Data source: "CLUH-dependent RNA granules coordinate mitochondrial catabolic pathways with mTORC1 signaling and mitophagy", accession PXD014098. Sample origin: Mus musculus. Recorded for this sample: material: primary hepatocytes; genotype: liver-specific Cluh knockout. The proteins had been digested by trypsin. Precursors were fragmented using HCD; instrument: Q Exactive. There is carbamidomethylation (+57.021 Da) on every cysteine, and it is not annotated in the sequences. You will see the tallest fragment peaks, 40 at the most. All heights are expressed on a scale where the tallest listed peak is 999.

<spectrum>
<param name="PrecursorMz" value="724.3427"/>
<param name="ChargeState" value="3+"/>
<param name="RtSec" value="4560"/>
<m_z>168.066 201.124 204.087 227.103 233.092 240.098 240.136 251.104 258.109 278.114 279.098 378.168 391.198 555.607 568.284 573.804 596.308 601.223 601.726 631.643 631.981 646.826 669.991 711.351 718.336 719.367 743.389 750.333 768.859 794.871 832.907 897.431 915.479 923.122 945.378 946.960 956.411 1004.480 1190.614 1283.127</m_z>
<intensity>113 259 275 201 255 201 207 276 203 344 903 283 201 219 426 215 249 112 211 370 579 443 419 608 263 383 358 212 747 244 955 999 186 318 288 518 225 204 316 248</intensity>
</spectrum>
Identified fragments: 646.826 [y11++], 711.351 [y12++], 768.859 [y13++], 832.907 [y14++], 897.431 [y15++], 946.960 [y16++], 631.643 [y16+++], 1004.480 [y17++], 669.991 [y17+++], 279.098 [b2], 378.168 [b3], 750.333 [b6], 794.871 [b14++], 956.411 [b16++], 251.104 [a2], 718.336 [p-H2O+++], 227.103 [internal-EP], 631.981 [y16+++ iso1]
Sequence: YDVEKDEPVRDANGYCIK
Confidence: 99%
Precursor mass error: +2.8 ppm
Share of listed intensity explained: 60%
Cleavages seen: 9 of 17
Protein match: Long-chain fatty acid transport protein 2 (Slc27a2, O35488)
Position in protein: 399-416
Species: Mus musculus
Measured neutral mass: 2170.006 Da
Order not shown by the fragments: P8-G14, Y15-C16, I17-K18